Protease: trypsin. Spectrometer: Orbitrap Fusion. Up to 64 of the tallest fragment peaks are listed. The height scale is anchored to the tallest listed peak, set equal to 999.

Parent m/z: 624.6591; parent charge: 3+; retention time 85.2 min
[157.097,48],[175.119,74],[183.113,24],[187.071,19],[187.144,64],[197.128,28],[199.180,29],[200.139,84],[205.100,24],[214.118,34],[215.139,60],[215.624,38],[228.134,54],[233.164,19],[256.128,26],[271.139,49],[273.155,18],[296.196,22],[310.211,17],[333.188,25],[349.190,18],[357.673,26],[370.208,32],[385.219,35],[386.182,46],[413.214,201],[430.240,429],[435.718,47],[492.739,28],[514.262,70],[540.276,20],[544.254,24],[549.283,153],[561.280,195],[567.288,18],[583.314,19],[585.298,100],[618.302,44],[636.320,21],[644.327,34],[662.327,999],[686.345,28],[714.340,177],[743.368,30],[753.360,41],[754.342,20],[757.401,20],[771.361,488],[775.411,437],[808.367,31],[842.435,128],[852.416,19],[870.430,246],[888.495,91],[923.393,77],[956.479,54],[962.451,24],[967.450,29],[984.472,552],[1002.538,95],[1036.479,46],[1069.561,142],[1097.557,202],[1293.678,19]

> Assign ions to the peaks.
157.097: int GV, 175.119: y1, 187.071: int EG, 187.144: int IT-CO, 197.128: int IT-H2O, 200.139: int NL-CO, 214.118: int VN, 215.139: int IT, 215.624: y4++, 228.134: int NL, 256.128: int PGT, 271.139: int GVN, 333.188: y3, 357.673: b6++, 385.219: b3, 386.182: b7++, 413.214: y4-NH3, 430.240: y4, 435.718: b8++, 492.739: b9++, 514.262: b4, 540.276: b10-H2O++, 544.254: y5-NH3, 549.283: b10++, 561.280: y5, 567.288: b5-H2O, 585.298: b5, 662.327: y6, 686.345: a6, 714.340: b6, 743.368: a7, 754.342: b7-NH3, 757.401: y7-H2O, 771.361: b7, 775.411: y7, 842.435: a8, 852.416: b8-H2O, 870.430: b8, 888.495: y8, 956.479: a9, 967.450: b9-NH3, 984.472: b9, 1002.538: y9, 1069.561: a10, 1097.557: b10, 1293.678: b12-H2O

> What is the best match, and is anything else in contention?
RVEEAEGVNLITMPGTR
How sure: almost certain

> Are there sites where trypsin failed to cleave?
The missed-cleavage count is 1, with no cut after R1.

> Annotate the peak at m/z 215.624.
It is y4++ at m/z 215.624: the last 4 residues (PGTR), charge 2+.

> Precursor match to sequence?
The calculated m/z is 624.6596, so the error is -0.9 ppm.